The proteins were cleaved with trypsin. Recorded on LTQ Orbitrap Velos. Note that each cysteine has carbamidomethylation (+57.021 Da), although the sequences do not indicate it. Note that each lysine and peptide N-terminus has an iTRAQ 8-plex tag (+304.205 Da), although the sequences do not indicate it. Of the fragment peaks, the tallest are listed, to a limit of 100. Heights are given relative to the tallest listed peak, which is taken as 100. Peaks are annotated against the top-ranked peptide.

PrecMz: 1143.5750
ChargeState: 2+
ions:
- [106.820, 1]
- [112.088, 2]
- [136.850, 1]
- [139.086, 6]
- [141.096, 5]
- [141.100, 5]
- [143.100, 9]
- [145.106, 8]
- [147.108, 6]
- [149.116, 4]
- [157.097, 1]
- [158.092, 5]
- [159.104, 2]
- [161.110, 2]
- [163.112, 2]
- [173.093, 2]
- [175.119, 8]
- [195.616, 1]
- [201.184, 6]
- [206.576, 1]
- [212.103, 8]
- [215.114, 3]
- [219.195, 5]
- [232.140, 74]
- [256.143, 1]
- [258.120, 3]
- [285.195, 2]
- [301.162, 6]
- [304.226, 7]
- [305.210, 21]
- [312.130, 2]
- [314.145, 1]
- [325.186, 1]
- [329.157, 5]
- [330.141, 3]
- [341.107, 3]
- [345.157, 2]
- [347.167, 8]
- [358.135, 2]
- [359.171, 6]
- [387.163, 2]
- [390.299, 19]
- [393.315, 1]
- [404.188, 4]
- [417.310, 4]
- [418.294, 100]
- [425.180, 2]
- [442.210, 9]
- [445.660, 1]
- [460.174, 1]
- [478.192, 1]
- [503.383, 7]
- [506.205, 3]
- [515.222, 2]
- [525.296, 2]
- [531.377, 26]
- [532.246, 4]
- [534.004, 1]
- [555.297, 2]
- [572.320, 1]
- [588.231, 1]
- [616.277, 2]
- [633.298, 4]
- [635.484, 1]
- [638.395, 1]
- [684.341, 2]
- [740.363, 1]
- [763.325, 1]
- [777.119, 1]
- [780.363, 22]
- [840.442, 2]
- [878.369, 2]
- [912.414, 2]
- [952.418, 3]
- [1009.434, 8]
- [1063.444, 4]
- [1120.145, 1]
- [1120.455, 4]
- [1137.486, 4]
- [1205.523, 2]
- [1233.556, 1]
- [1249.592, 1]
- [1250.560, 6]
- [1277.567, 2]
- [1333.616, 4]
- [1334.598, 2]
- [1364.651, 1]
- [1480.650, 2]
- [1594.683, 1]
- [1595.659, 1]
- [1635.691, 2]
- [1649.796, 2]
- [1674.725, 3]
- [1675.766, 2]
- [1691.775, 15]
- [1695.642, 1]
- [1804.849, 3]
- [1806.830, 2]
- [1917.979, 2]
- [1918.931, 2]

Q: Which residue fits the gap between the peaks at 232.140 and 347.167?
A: The step is 115.027; asparagine (N) with deamidation has residue mass 115.027 and matches it.

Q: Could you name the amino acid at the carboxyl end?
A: Arginine, symbol R.

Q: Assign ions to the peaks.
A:
- b1+, 418.29
- y2+, 232.14
- b2+, 531.38
- y7+, 780.36
- cleaved tag, 305.21
- a1+, 390.30
- y16-CH4SO+, 1691.78
- internal-PN, 212.10
- y3+, 347.17
- y1+, 175.12
- y10+, 1009.43
- a2+, 503.38
- internal-PNF, 359.17
- y12+, 1250.56
- y3-H2O+, 329.16
- y1-NH3+, 158.09
- y11-NH3+, 1120.46
- y6+, 633.30
- y4+, 404.19
- y11+, 1137.49
- y13-CH4SO+, 1333.62
- y5+, 532.25
- y9+, 952.42
- internal-PNFM[Oxidation], 506.21
- y3-NH3+, 330.14
- y17-CH4SO+, 1804.85
- y2-NH3+, 215.11
- y5-NH3+, 515.22
- y4-NH3+, 387.16
- immonium R-NH3, 112.09
- y6-NH3+, 616.28
- y8-NH3+, 878.37
- internal-QGGD, 358.14
- y12-NH3+, 1233.56
- y7-NH3+, 763.33
- internal-IPN, 325.19

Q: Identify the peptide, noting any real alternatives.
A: IIPNFM[Oxidation]IQGGDFTQGN[Deamidated]GR (95%)

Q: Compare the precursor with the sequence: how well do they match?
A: With a calculated m/z of 1143.5781, the error comes to -2.7 ppm.

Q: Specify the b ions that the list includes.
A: b1 and b2.

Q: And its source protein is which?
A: Peptidyl-prolyl cis-trans isomerase (PHATR_18458, B5Y4H4), residues 86 to 103.